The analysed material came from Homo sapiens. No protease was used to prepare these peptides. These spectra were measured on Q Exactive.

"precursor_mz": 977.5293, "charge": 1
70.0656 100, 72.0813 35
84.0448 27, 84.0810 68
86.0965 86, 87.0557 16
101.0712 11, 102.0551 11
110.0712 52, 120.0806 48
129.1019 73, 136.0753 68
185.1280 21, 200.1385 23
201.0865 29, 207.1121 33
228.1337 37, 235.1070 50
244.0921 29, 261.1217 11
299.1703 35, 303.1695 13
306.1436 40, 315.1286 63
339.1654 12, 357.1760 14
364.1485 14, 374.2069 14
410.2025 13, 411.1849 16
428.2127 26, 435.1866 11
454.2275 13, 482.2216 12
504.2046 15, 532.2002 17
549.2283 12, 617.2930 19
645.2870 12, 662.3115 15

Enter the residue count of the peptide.
The peptide has 9 residues.

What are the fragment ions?
235.1070 -> b2, 306.1436 -> b3, 435.1866 -> b4, 549.2283 -> b5, 662.3115 -> b6, 532.2002 -> b5-NH3, 645.2870 -> b6-NH3, 207.1121 -> a2, 299.1703 -> int(NIA), 315.1286 -> int(AEN), 339.1654 -> int(ENI-H2O), 357.1760 -> int(ENI), 364.1485 -> int(YAE), 428.2127 -> int(AENI), 84.0448 -> imm(E-H2O), 86.0965 -> imm(L/I), 87.0557 -> imm(N), 102.0551 -> imm(E), 136.0753 -> imm(Y)

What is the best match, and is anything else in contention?
AYAENIALL
Chance of being right: 95%

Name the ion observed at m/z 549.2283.
The ion b5 gives the peak at m/z 549.2283; it corresponds to the first 5 residues (AYAEN), charge 1+.

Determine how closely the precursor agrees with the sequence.
A theoretical m/z of 977.5302 puts the error at -0.9 ppm.